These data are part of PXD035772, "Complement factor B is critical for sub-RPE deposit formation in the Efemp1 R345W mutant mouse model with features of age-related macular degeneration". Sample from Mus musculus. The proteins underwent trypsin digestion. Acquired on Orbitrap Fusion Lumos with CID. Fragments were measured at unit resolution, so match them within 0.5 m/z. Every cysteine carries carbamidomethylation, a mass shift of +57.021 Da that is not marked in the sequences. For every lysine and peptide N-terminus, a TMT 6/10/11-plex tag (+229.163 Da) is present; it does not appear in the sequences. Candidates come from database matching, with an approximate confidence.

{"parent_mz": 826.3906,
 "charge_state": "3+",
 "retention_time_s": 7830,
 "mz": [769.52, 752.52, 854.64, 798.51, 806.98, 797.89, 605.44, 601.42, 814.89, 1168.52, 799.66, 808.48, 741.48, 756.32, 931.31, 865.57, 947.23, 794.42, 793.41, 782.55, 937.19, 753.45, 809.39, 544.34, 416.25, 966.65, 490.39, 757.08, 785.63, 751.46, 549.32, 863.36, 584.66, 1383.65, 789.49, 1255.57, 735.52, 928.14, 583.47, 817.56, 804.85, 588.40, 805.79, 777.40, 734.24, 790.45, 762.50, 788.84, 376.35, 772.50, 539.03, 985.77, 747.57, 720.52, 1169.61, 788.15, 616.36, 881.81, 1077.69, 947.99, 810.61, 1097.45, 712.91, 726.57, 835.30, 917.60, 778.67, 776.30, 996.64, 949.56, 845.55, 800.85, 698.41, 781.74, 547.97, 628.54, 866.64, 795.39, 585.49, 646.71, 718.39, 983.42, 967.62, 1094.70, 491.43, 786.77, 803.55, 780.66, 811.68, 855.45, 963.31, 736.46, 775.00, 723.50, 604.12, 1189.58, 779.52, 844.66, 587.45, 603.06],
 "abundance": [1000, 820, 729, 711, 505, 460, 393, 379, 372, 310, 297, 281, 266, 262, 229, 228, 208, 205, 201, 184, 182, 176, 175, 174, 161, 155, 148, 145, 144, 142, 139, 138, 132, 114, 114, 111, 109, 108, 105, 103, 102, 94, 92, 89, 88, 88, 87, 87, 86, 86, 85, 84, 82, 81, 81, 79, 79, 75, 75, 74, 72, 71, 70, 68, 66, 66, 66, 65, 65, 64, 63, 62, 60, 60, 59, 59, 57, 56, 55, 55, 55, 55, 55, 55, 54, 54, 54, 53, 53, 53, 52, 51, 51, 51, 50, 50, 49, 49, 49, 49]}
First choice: DDLM(ox)DM(ox)DASQQTLFDNK [99%]
Molecular formula: C97[13C]8H167N23[15N]2O39S2; Error: -0.2 ppm; Intensity explained: 42%; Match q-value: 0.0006; Protein's organism: Mus musculus
Explained peaks:
mz,ion
752.52,y4
854.64,b13-18^2+
806.98,b12^2+
797.89,b12-18^2+
605.44,y3
1168.52,b8
756.32,b11^2+
865.57,y5
937.19,b14^2+
753.45,y4 M+1
966.65,y6
490.39,y2
863.36,b13^2+
584.66,b8^2+
1383.65,b10
1255.57,b9
735.52,y4-17
928.14,b14-18^2+
588.40,y3-17
376.35,y1
747.57,b11-18^2+
720.52,b4
1169.61,b8 M+1
1077.69,y7-17
1097.45,b7
835.30,b5
949.56,y6-17
628.54,b9^2+
866.64,y5 M+1
967.62,y6 M+1
1094.70,y7
491.43,y2 M+1
736.46,y4-17 M+1
587.45,y3-18